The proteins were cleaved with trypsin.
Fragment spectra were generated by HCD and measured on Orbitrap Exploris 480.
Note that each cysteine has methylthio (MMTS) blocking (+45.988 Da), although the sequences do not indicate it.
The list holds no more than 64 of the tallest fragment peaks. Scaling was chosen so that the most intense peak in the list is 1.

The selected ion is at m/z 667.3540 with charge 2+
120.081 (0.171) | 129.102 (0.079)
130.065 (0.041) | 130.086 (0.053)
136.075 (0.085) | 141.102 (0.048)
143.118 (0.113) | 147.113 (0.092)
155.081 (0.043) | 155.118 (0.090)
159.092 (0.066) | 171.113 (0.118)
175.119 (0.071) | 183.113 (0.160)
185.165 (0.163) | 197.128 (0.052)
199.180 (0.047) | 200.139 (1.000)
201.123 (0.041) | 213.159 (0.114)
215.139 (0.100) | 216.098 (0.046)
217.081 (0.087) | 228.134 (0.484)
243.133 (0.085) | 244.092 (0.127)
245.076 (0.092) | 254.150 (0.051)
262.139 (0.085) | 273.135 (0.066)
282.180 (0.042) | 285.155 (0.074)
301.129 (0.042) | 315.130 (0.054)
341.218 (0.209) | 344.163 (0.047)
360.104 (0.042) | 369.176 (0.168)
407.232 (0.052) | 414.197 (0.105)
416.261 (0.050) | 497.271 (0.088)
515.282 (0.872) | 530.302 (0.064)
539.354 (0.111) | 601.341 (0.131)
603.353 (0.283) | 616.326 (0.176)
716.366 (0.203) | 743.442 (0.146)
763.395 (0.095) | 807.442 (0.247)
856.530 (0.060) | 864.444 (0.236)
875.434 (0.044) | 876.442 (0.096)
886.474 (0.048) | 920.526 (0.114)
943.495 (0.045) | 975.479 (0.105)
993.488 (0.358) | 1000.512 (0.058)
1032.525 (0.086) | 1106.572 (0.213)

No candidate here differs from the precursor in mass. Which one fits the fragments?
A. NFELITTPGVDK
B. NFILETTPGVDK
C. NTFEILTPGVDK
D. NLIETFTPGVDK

D: NLIETFTPGVDK. The counts of b and y ions that match are 4 for A, 4 for B, 5 for C and 10 for D.

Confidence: confident
Fragment annotation: 120.081 = imm. F, 129.102 = y1-H2O+, 130.086 = y1-NH3+, 147.113 = y1+, 155.081 = int PG, 200.139 = a2+, 215.139 = int IE-CO, 228.134 = b2+, 243.133 = int IE, 254.150 = int PGV, 262.139 = y2+, 341.218 = b3+, 369.176 = int PGVD, 497.271 = y5-H2O+, 515.282 = y5+, 616.326 = y6+, 763.395 = y7+, 864.444 = y8+, 975.479 = y9-H2O+, 993.488 = y9+, 1106.572 = y10+